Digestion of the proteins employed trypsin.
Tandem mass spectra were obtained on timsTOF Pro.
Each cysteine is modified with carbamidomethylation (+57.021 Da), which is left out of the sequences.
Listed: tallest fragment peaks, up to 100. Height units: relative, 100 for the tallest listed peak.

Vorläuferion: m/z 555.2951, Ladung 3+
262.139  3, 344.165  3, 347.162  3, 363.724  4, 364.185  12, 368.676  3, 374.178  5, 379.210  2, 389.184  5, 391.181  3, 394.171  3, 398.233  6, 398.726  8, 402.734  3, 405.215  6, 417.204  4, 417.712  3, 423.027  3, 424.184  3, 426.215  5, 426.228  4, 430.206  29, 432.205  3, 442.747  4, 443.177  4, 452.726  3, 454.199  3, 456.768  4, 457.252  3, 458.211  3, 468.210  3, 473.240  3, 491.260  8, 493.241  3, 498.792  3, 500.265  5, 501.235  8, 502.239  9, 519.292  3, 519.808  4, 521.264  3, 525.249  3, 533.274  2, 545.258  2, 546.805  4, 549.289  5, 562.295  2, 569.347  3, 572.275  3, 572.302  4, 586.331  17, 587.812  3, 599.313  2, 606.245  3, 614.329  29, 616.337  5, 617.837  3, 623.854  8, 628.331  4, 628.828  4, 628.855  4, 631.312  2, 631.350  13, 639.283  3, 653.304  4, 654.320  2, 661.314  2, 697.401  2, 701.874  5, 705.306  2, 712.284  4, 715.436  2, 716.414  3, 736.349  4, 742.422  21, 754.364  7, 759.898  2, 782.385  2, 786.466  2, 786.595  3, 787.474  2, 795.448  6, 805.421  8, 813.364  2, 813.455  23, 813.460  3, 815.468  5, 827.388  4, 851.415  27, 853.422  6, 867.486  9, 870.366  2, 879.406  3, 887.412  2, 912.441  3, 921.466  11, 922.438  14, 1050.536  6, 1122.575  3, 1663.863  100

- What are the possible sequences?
  #1 RSADALKAPTYVEDK, 0.99

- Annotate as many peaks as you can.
  precursor = 1663.863; b4 = 430.206; b6 = 614.329; y7 = 851.415; b7 = 742.422; a6 = 586.331; y8 = 922.438; internal-TYV = 364.185; b5 = 501.235; b8-NH3^2 = 398.726; y6 = 754.364; b8-H2O^2 = 398.233; b8-H2O = 795.448; y9 = 1050.536; y7^2 = 426.215; b13^2 = 701.874; precursor-H2O^3 = 549.289; b12-NH3^2 = 628.828; y7-H2O^2 = 417.204; y5 = 653.304; b12-H2O^2 = 628.331; y6-H2O = 736.349; y6-H2O^2 = 368.676; b8 = 813.460; y3 = 391.181; b11^2 = 587.812; y2 = 262.139; y8-H2O^2 = 452.726; y11^2 = 617.837; internal-PTYVED = 705.306

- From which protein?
  Large ribosomal subunit protein bL32 (rpmF, Q57BA8), residues 17 to 31.

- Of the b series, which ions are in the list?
  b4, b5, b6, b7, b8, b11 and b13.